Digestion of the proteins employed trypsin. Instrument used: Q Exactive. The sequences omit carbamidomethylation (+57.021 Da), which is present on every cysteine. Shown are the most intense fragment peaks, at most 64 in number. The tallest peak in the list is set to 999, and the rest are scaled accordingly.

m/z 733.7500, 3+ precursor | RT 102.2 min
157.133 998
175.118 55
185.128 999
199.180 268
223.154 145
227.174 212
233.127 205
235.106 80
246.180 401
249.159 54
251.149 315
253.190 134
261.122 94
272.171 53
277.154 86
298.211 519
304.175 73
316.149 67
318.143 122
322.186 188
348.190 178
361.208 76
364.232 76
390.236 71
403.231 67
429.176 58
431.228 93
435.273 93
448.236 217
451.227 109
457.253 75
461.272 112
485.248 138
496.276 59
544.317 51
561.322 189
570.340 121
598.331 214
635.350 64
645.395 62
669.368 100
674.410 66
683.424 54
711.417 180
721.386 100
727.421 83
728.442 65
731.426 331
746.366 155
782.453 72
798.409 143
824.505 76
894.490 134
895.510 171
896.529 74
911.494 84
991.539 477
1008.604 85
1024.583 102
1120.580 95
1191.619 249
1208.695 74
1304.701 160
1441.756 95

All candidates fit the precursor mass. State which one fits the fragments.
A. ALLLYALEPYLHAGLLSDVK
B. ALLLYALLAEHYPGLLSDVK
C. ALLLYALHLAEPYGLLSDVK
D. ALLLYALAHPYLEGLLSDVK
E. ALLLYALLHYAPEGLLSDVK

It is C, ALLLYALHLAEPYGLLSDVK.

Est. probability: 99%
Ions assigned:
a2 157.133
b2 185.128
int(LL-CO) 199.180
int(LH-CO) 223.154
int(LL) 227.174
int(PY-CO) 233.127
int(YA) 235.106
y2 246.180
int(LY-CO) 249.159
int(LH) 251.149
int(PY) 261.122
int(LY) 277.154
b3 298.211
int(LSD) 316.149
int(PYG) 318.143
int(ALH) 322.186
int(LYA) 348.190
y3 361.208
int(LHL) 364.232
int(LLY) 390.236
int(PYGL) 431.228
int(ALHL) 435.273
y4 448.236
int(HLAE) 451.227
int(LLYA) 461.272
int(YALH) 485.248
y9++ 496.276
y5 561.322
b6 645.395
y6 674.410
y13++ 721.386
y7 731.426
y8 894.490
y9 991.539
y10 1120.580
y11 1191.619
b11 1208.695
y12 1304.701
y13 1441.756